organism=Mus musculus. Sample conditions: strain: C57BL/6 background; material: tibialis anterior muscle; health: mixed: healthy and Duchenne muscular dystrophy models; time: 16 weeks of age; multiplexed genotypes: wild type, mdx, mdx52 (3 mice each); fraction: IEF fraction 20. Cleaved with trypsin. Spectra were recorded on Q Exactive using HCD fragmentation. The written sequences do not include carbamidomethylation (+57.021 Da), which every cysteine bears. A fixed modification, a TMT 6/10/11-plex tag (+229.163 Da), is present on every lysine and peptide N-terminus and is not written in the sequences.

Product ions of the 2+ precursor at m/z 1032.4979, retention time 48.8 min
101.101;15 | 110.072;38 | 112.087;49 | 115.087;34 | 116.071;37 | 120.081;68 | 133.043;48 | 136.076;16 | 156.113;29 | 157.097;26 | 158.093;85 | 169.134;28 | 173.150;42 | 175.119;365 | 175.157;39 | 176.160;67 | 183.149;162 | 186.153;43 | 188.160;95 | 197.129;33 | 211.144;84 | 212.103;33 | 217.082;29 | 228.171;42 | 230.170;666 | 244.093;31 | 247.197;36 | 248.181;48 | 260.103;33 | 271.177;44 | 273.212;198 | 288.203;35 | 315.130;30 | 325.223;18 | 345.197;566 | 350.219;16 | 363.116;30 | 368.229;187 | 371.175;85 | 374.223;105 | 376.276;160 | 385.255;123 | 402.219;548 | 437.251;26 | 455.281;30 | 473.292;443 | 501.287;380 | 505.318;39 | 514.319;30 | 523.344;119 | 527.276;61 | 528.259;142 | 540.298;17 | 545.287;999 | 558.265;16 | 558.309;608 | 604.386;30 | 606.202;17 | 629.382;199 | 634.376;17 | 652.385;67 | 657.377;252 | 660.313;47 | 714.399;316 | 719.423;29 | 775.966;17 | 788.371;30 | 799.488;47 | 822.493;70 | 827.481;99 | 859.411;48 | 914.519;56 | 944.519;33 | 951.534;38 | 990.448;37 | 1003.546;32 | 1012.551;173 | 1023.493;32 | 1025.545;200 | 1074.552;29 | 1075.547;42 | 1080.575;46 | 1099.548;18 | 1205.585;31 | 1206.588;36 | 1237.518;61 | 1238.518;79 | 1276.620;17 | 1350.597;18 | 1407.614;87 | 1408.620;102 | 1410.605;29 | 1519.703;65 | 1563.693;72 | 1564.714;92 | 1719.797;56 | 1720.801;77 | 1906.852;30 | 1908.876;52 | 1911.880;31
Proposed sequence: DGVGVGISCMAQDCPLR
Certainty: 99%
Mass error: +0.6 ppm; Matched intensity: 75%; Bond coverage: 16 of 16; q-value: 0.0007; From protein: E3 ubiquitin-protein ligase ARIH2 (Arih2, Q9Z1K6); Residues the ladder does not order: none
Assignments: 545.287: y4+, 230.170: whole tag, 558.309: b4+, 345.197: b1+, 402.219: b2+, 473.292: a3+, 501.287: b3+, 175.119: y1+, 714.399: b6+, 657.377: b5+, 629.382: a5+, 368.229: y3-NH3+, 183.149: int PL-CO, 528.259: y4-NH3+, 385.255: y3+, 374.223: a2+, 1408.620: y12+ M+1, 827.481: b7+, 1407.614: y12+, 371.175: int CPL, 158.093: y1-NH3+, 211.144: int PL, 1238.518: y10+ M+1, 1720.801: y16+ M+1, 1519.703: b13+, 527.276: y4-H2O+, 1237.518: y10+, 914.519: b8+, 1719.797: y16+, 112.087: immonium R-NH3, 133.043: immonium C(cam), 859.411: y7+, 660.313: y5+, 799.488: a7+, 271.177: y2-NH3+, 990.448: y8+, 1206.588: b10+ M+1, 288.203: y2+, 1023.493: prec-H2O++, 244.093: int QD, 1205.585: b10+, 315.130: int AQD, 788.371: y6+, 363.116: int CMA, 1074.552: b9+, 157.097: int GV, 1350.597: y11+, 1276.620: b11+, 540.298: b4-H2O+